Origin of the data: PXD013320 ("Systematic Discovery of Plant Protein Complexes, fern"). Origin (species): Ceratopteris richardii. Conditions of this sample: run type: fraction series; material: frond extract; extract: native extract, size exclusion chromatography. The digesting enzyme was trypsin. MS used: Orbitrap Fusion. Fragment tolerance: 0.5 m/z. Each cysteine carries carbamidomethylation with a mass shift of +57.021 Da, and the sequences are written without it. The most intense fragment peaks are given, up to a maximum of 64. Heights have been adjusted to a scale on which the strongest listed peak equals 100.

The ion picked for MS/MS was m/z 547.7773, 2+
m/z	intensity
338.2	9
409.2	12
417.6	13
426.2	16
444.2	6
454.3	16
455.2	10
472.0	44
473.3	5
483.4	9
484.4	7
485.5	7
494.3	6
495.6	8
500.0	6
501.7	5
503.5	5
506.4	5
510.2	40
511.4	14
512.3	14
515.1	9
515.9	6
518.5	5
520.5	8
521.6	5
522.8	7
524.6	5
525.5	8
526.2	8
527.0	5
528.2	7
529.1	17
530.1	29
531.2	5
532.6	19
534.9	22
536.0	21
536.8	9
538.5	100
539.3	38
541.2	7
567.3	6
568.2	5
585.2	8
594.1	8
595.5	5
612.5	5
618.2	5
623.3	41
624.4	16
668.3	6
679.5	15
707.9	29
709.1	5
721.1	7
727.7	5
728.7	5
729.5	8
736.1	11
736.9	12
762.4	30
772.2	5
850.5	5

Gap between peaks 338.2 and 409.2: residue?
Gap: 71.0 | Match: alanine (A) | Residue mass: 71.0

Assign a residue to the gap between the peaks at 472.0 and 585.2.
Delta = 113.2; match: leucine or isoleucine (L/I) (residue mass 113.1).

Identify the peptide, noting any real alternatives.
EDNIITAYR (confidence 99%)

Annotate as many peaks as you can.
| m/z | ion |
|---|---|
| 538.5 | precursor-18(2+) |
| 472.0 | b4 |
| 623.3 | y5 |
| 510.2 | y4 |
| 454.3 | b4-18 |
| 624.4 | y5 M+1 |
| 511.4 | y4 M+1 |
| 409.2 | y3 |
| 483.4 | y8(2+) |
| 338.2 | y2 |
| 585.2 | b5 |
| 668.3 | b6-18 |
| 567.3 | b5-18 |
| 850.5 | y7 |

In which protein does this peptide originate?
Pyruvate dehydrogenase E1 component subunit alpha (KP509_03G022900, A0A8T2UXU2), residues 118 to 126.

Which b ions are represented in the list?
b4 and b5.

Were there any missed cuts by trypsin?
No missed cleavages.

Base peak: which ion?
The identity of the m/z 538.5 peak is precursor-18(2+): the whole peptide after loss of water.